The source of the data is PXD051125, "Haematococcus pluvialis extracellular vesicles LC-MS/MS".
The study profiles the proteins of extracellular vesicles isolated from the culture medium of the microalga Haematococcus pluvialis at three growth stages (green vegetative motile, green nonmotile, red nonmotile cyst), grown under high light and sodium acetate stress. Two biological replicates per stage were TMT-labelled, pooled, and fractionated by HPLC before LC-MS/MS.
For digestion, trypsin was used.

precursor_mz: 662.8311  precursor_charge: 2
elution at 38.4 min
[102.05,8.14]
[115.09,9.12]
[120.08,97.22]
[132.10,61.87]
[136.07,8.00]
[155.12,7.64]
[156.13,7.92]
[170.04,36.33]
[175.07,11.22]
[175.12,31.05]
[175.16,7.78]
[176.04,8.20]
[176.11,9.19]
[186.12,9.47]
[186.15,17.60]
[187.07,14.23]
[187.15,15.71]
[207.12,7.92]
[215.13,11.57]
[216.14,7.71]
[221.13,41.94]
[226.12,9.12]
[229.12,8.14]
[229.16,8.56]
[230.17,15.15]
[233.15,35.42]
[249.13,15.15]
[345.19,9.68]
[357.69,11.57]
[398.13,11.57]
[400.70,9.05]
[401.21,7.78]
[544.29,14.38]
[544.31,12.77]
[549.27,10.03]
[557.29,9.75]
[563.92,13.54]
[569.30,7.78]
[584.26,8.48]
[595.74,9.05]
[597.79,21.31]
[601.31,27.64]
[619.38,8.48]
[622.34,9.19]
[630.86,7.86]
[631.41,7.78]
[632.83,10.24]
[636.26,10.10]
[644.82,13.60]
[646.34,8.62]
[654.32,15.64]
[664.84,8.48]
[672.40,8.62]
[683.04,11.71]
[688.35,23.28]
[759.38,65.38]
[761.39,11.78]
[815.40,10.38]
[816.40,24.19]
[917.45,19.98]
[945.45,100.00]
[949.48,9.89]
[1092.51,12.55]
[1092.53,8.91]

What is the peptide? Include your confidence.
{"(tmt)-QADGSAGEFTL": 0.98}

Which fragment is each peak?
b8 at 945.45; F immonium at 120.08; b6 at 759.38; y1 at 132.10; y2 at 233.15; b4 at 601.31; b7 at 816.40; b5 at 688.35; a8 at 917.45; precursor-NH3++ at 654.32; whole tag at 230.17; b3 at 544.29; internal AD at 187.07; b9 at 1092.51

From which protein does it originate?
Calreticulin (HaLaN_18045, A0A699ZXY6, Haematococcus lacustris), residues 41 to 51.

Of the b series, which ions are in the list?
b3, b4, b5, b6, b7, b8 and b9.